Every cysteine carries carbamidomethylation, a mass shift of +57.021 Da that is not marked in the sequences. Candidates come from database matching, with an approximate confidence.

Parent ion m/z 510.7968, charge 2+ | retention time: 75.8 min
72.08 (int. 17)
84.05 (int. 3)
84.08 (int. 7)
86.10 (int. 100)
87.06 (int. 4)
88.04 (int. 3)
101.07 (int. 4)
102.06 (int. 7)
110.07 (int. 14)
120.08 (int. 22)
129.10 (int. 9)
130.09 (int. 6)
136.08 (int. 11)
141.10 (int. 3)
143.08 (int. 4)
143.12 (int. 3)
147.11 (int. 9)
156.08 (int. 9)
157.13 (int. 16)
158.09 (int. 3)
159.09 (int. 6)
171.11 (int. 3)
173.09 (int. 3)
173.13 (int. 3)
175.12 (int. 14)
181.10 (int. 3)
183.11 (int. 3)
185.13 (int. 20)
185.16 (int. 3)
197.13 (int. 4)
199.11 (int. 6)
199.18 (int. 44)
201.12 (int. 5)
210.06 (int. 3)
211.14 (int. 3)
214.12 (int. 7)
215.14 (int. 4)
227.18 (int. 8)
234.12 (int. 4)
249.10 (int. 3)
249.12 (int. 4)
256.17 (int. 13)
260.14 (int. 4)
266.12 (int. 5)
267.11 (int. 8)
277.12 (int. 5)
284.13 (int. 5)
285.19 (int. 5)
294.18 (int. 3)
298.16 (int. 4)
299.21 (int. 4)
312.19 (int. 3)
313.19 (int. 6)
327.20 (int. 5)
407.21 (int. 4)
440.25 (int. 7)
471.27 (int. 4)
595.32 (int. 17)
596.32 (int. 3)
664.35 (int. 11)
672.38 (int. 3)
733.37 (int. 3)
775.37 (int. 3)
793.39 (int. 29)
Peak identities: 156.08 y1; 284.13 y2; 595.32 y5; 298.16 y5++; 185.13 b2; 256.17 b3; 327.20 b4; 266.12 y2-H2O; 267.11 y2-NH3; 157.13 a2; 299.21 a4; 143.08 int(AA); 143.12 int(AV-CO); 171.11 int(AV); 181.10 int(PT-H2O); 197.13 int(VP); 199.11 int(PT); 214.12 int(AAA); 215.14 int(TI); 294.18 int(PTI-H2O); 312.19 int(PTI); 313.19 int(AAAV); 440.25 int(PTIQ); 72.08 imm(V); 84.05 imm(Q-NH3); 86.10 imm(L/I); 101.07 imm(Q); 110.07 imm(H)
Ranked matches:
* IAAAVPTIQH	0.99
Molecular formula: C46H77N13O13
Theoretical neutral mass: 1019.5764 Da
Mass error: +2.6 ppm
Matched intensity: 53%
Backbone bonds with an ion: 6 of 9
Protein match: Probable phosphoglycerate kinase (pgk-1, P91427)
Location: 40-49
Protein's organism: Caenorhabditis elegans
Precursor neutral mass: 1019.579 Da
Peptide ends: one end was not made by the enzyme
Residues the ladder does not order: I1-A2, P6-I8

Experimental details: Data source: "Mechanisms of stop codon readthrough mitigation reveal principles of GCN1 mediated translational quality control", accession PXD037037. Organisms in this study: Caenorhabditis elegans and Homo sapiens. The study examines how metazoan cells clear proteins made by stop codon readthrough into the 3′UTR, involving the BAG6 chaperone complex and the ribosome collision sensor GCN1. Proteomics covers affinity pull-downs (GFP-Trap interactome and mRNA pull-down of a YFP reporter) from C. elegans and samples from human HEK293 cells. For digestion, trypsin was used. Note that the data were acquired on Q Exactive HF with HCD fragmentation.